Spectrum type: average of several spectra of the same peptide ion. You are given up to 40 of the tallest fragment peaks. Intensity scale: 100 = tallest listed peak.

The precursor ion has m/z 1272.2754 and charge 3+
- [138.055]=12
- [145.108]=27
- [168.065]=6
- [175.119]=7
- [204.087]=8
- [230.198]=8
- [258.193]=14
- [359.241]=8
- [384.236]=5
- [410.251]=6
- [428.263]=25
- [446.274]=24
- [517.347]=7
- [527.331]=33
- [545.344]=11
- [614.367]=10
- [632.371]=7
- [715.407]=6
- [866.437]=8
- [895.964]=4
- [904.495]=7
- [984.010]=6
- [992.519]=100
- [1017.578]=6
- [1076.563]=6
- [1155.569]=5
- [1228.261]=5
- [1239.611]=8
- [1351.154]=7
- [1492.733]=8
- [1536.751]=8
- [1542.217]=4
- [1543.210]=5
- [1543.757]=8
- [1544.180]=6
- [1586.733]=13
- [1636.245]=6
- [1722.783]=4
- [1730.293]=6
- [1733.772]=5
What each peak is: y17²⁺ = 992.519, b4-H2O = 527.331, tag ion = 145.108, b3-H2O = 428.263, b3 = 446.274, b1 = 258.193, y28-H3PO4²⁺ = 1586.733, b4 = 545.344, b5-H2O = 614.367, y10 = 1239.611, b2 = 359.241, y7 = 866.437, y26-H3PO4²⁺ = 1492.733, a1 = 230.198, b13 = 1536.751, b5 = 632.371, b8 = 904.495, a4 = 517.347, y1 = 175.119, y31-H3PO4²⁺ = 1730.293, b9 = 1017.578, y17-NH3²⁺ = 984.010, y9 = 1076.563, b6-H2O = 715.407, y27-H3PO4²⁺ = 1543.210, y20-H3PO4²⁺ = 1155.569
Ranked matches:
#1 (+144.10)-ITSVSTGNLC(+57.02)TEEQS(+79.97)PPPRPEAYPIPTQTYTR | 85%
#2 something unlisted | 15%
Modifications: an iTRAQ 4-plex tag on the N-terminus, carbamidomethylation on C10 and phosphorylation on S15 | Theoretical neutral mass: 3813.8043 Da | Order not shown by the fragments: T6-N8, C10-E13, Q14-S15, P16-A22, P24-I25, P26-T31

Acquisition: The analysed material came from Mus musculus. Tandem mass spectra were obtained by HCD.